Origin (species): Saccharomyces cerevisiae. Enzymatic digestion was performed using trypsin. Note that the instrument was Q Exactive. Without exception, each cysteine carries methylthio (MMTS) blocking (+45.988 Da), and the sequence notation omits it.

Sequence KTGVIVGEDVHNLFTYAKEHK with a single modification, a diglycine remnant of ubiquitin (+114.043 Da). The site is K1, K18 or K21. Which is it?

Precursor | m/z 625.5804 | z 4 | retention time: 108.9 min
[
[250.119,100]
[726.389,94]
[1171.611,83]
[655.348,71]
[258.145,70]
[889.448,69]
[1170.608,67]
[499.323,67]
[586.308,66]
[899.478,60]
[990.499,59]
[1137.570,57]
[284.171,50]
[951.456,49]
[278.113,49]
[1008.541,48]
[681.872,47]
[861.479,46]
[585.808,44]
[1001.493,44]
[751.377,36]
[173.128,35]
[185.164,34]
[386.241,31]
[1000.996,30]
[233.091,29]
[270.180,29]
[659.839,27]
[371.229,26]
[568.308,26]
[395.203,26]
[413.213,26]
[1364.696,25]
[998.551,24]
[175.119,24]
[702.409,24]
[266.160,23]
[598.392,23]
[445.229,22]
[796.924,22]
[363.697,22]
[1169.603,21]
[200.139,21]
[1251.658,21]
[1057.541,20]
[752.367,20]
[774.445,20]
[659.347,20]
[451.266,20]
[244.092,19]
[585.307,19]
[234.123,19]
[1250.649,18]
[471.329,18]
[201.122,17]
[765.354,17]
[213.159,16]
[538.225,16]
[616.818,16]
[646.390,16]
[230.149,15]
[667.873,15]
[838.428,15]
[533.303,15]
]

Ion(s) y2 at 284.171 and y3 at 413.213: match for K18, no match for K21. Placement on K18 fits y4 at 655.348, y5 at 726.389 and y6 at 889.448; placement on K1 does not. The modified residue is K18: KTGVIVGEDVHNLFTYAK(gg)EHK.

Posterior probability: 90%
Identified fragments: 185.164 int(VI-CO); 213.159 int(VI); 230.149 b2; 258.145 int(TGV); 266.160 y2-H2O; 270.180 int(GVI); 284.171 y2; 363.697 y5^2; 371.229 int(TGVI); 386.241 b4; 395.203 y3-H2O; 413.213 y3; 445.229 y6^2; 471.329 a5; 499.323 b5; 568.308 b11^2; 598.392 b6; 616.818 b12-NH3^2; 655.348 y4; 681.872 b13^2; 726.389 y5; 751.377 y11^2; 796.924 b15-H2O^2; 889.448 y6; 899.478 b9; 951.456 y15^2; 990.499 y7; 998.551 b10; 1000.996 y16^2; 1001.493 y16^2 isotope; 1057.541 y17^2; 1137.570 y8; 1250.649 y9; 1251.658 y9 isotope; 1364.696 y10